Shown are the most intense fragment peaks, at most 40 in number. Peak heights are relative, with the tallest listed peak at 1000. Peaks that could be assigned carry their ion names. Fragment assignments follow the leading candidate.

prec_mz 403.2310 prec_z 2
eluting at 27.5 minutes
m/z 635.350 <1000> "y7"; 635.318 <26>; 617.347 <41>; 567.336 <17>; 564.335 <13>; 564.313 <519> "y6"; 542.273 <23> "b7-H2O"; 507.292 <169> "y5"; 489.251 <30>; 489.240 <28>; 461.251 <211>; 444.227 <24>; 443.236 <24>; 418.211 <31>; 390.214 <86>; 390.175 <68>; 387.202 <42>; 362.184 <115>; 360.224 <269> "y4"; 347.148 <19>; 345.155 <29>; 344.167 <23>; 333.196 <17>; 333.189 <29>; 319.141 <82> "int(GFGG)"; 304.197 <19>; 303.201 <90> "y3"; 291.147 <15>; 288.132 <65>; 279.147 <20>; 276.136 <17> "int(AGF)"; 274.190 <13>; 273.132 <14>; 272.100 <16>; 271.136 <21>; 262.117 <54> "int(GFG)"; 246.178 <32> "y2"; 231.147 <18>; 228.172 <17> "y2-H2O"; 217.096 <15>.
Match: GLAGFGGVK
Confidence in the match: almost certain
Molecular formula: C37H60N10O10
Precursor mass error: -2.4 ppm
Backbone bonds with an ion: 6 of 8
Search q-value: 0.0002
Protein: UDP-N-acetylmuramate--L-alanine ligase (murC, B8H086)
Position in protein: 315-323
Species: Caulobacter vibrioides
Observed mass: 804.447 Da

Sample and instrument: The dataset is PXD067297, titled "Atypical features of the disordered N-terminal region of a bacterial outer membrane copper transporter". The sample originates from Caulobacter vibrioides NA1000. Experimental condition: strain: NA1000; medium: PYE. Enzymatic digestion was performed using trypsin. Instrument: timsTOF Pro.